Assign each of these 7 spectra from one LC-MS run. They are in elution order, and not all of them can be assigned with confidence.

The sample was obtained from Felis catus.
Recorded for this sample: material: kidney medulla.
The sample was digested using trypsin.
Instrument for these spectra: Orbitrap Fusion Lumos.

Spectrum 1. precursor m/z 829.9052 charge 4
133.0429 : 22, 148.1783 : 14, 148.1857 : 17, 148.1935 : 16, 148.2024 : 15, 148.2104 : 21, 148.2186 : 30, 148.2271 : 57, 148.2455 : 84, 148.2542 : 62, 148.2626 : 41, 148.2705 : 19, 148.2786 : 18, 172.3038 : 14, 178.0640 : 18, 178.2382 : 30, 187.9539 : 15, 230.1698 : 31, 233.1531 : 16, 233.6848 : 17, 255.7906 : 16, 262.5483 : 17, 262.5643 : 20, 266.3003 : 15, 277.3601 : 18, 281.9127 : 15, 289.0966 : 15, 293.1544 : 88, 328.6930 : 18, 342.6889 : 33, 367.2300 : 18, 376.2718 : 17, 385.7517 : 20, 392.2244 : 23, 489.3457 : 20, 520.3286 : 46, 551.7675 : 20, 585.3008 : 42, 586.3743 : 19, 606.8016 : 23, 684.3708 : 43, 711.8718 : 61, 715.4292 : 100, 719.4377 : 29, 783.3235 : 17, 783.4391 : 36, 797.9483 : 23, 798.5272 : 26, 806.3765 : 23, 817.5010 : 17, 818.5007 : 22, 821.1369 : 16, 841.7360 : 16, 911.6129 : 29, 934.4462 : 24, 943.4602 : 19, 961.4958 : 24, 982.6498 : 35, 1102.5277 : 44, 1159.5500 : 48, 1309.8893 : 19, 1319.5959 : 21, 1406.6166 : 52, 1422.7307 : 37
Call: [TMT6plex]-HAM[Oxidation]VVC[Carbamidomethyl]QNTDDTYIPLNHMDPNQK[TMT6plex] picked at isotope +1
Estimated probability: 0.90
Alternative assignments: nothing close
Bonds covered: 10 of 23
Measured neutral mass: 3315.592 Da (M+1 peak)
Peaks accounted for:
  376.2718 y1
  715.4292 y4
  961.4958 y6
  606.8016 y8(2+)
  1422.7307 y10
  711.8718 y10(2+)
  367.2300 b1
  585.3008 b3
  293.1544 b3(2+)
  684.3708 b4
  342.6889 b4(2+)
  783.4391 b5
  392.2244 b5(2+)
  943.4602 b6
  719.4377 b5-64
  133.0429 immonium C(cam)
  230.1698 cleaved tag

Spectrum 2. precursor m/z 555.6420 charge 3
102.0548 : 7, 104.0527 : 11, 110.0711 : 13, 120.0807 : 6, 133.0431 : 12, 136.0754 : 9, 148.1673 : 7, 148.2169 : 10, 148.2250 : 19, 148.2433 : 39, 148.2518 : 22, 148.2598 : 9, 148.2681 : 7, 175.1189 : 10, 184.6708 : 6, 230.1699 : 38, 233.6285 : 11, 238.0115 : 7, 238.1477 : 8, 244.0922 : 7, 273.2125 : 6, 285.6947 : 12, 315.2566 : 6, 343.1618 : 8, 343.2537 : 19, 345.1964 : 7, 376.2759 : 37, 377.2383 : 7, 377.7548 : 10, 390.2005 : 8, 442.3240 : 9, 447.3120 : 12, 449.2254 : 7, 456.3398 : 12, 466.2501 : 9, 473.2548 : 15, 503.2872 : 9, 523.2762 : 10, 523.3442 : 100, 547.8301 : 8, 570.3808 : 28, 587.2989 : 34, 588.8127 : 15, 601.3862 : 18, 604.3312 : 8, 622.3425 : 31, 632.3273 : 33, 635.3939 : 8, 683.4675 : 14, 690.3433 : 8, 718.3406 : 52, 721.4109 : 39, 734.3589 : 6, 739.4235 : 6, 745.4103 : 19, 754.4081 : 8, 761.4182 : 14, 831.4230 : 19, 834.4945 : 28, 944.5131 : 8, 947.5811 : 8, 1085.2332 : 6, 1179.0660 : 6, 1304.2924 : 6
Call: [TMT6plex]-AGN[Deamidated]NMLLVGVHGPR
Estimated probability: 0.95
Alternative assignments: nothing close
Bonds covered: 8 of 13
Measured neutral mass: 1663.904 Da
Peaks accounted for:
  175.1189 y1
  466.2501 y4
  233.6285 y4(2+)
  622.3425 y6
  721.4109 y7
  834.4945 y8
  947.5811 y9
  473.2548 b3
  587.2989 b4
  718.3406 b5
  831.4230 b6
  944.5131 b7
  449.2254 y4-17
  273.2125 a1
  690.3433 a5
  104.0527 immonium M
  110.0711 immonium H
  230.1699 cleaved tag

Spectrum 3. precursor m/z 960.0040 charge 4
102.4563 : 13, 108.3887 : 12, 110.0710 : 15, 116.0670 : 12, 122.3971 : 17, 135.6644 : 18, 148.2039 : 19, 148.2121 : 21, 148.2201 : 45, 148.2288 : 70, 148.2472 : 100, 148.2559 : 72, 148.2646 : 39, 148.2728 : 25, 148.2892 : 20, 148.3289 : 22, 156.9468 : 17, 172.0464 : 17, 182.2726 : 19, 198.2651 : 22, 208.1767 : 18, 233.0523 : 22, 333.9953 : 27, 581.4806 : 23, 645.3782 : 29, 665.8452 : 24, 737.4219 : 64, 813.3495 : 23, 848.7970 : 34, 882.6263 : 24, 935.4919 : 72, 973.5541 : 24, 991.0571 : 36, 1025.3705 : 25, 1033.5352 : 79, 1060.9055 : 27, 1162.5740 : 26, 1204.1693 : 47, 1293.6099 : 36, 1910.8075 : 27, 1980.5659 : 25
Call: [TMT6plex]-SQTVLEN[Deamidated]NK[TMT6plex]PLPEALQGQHMEPSEEQSK[TMT6plex]
Estimated probability: 0.55
Alternative assignments: [TMT6plex]-SQTVLENN[Deamidated]K[TMT6plex]PLPEALQGQHMEPSEEQSK[TMT6plex], probability 0.30
The doubt is over which residue is modified.
Measured neutral mass: 3835.987 Da
Peaks accounted for, assuming the first:
  1033.5352 y7
  1162.5740 y8
  1293.6099 y9
  645.3782 b4
  737.4219 b9(2+)
  991.0571 b14(2+)
  1204.1693 b18(2+)
  848.7970 b19(3+)
  935.4919 b21(3+)
  110.0710 immonium H

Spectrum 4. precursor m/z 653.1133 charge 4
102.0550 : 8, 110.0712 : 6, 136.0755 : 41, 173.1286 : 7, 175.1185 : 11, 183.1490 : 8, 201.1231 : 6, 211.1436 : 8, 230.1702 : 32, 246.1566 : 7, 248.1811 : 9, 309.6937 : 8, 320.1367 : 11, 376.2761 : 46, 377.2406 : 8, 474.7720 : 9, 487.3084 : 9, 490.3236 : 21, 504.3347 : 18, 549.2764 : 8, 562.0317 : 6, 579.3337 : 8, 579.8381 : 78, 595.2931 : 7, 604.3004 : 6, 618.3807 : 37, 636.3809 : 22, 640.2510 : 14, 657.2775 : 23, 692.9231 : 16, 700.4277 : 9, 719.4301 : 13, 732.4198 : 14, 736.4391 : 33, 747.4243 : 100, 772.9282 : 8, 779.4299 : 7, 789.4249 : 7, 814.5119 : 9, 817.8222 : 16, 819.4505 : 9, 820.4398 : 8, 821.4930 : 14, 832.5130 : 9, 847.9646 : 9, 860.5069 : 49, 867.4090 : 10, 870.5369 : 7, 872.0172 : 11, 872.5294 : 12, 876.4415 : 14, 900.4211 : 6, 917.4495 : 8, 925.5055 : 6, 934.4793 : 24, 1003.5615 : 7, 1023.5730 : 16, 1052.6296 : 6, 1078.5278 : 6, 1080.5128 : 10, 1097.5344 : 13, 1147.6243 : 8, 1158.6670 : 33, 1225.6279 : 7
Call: QC[Carbamidomethyl]RPDPLTGLSLLPLSEK[TMT6plex]EAR
Estimated probability: 0.99
Alternative assignments: nothing close
Bonds covered: 10 of 20
Measured neutral mass: 2608.424 Da
Peaks accounted for:
  175.1185 y1
  246.1566 y2
  474.7720 y6(2+)
  1158.6670 y8
  579.8381 y8(2+)
  636.3809 y9(2+)
  692.9231 y10(2+)
  736.4391 y11(2+)
  821.4930 y13(2+)
  872.0172 y14(2+)
  657.2775 b5
  867.4090 b7
  640.2510 b5-17
  320.1367 b5-18(2+)
  604.3004 b11-18(2+)
  102.0550 immonium E
  230.1702 cleaved tag

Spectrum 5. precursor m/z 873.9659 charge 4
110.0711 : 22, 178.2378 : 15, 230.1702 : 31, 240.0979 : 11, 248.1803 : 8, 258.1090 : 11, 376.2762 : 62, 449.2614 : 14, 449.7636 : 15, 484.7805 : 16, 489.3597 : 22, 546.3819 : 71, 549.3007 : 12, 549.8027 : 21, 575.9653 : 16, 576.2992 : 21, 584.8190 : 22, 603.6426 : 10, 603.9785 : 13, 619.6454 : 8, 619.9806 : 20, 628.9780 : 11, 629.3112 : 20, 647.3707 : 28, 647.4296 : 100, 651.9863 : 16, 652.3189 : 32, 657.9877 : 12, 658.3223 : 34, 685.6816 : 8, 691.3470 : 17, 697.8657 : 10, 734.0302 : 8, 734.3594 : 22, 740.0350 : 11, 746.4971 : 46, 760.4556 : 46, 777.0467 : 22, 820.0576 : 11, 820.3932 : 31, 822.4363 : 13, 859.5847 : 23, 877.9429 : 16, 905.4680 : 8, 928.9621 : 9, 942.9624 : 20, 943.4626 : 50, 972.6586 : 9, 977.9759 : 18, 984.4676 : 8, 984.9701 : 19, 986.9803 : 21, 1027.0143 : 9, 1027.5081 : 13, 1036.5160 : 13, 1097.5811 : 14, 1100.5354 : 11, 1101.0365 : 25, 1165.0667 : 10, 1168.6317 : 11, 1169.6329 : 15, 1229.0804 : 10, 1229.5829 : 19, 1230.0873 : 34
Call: [TMT6plex]-QFAAIHAEAPEFM[Oxidation]EMSVEQEILVTGIK[TMT6plex]
Estimated probability: 0.45
Alternative assignments: [TMT6plex]-QFAAIHAEAPEFMEM[Oxidation]SVEQEILVTGIK[TMT6plex], probability 0.45
The doubt is over which residue is modified.
Measured neutral mass: 3491.834 Da
Peaks accounted for, assuming the first:
  376.2762 y1
  489.3597 y2
  546.3819 y3
  647.4296 y4
  746.4971 y5
  859.5847 y6
  972.6586 y7
  647.3707 b4
  760.4556 b5
  449.2614 b6(2+)
  484.7805 b7(2+)
  549.3007 b8(2+)
  1168.6317 b9
  584.8190 b9(2+)
  697.8657 b11(2+)
  240.0979 int EQ-18
  258.1090 int EQ
  110.0711 immonium H
  230.1702 cleaved tag
  449.7636 b6(2+) iso1
  1169.6329 b9 iso1

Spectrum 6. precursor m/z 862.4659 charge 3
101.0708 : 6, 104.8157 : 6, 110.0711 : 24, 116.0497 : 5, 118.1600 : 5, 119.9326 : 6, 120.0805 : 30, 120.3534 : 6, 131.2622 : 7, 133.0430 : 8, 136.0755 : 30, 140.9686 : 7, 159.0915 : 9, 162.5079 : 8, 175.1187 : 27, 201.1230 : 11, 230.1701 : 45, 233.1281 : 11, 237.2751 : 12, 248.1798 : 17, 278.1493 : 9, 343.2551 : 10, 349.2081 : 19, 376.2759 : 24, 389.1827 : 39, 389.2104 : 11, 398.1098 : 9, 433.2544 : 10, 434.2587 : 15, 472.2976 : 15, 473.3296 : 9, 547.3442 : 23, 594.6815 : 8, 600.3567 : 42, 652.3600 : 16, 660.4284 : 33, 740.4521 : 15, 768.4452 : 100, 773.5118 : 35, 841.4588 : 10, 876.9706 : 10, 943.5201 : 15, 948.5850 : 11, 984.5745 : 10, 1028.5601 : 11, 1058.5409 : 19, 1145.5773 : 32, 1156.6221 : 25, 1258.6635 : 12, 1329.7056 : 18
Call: [TMT6plex]-LEQPAPYQVALSDELQALVDR picked at isotope +1
Estimated probability: 0.99
Alternative assignments: nothing close
Bonds covered: 13 of 20
Measured neutral mass: 2584.376 Da (M+1 peak)
Peaks accounted for:
  175.1187 y1
  389.2104 y3
  943.5201 y8
  1058.5409 y9
  1145.5773 y10
  1258.6635 y11
  1329.7056 y12
  343.2551 b1
  472.2976 b2
  600.3567 b3
  768.4452 b5
  1028.5601 b7
  1156.6221 b8
  740.4521 a5
  201.1230 int LS
  389.1827 int PYQ
  101.0708 immonium Q
  136.0755 immonium Y
  230.1701 cleaved tag

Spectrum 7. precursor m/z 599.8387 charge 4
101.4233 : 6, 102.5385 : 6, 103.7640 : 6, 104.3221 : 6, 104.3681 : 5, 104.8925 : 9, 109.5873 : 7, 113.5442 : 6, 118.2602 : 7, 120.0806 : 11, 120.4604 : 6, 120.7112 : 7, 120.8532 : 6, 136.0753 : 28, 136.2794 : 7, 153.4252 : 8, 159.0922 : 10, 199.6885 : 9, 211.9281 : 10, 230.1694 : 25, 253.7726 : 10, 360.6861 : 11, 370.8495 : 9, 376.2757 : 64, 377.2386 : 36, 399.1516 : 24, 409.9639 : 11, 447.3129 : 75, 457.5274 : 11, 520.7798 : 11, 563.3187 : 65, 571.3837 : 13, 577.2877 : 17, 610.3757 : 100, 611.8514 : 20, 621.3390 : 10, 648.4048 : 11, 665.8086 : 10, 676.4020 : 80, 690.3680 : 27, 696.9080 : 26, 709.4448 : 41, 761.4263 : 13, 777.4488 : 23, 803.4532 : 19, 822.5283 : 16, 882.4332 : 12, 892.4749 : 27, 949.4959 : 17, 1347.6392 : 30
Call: [TMT6plex]-FWITN[Deamidated]GPDADILLVYAK[TMT6plex] picked at isotope +1
Estimated probability: 0.90
Alternative assignments: nothing close
Bonds covered: 12 of 16
Measured neutral mass: 2395.326 Da (M+1 peak)
Peaks accounted for:
  376.2757 y1
  447.3129 y2
  610.3757 y3
  709.4448 y4
  822.5283 y5
  377.2386 b1
  563.3187 b2
  676.4020 b3
  777.4488 b4
  892.4749 b5
  949.4959 b6
  1347.6392 b10
  648.4048 a3
  399.1516 int PDAD
  120.0806 immonium F
  136.0753 immonium Y
  159.0922 immonium W
  230.1694 cleaved tag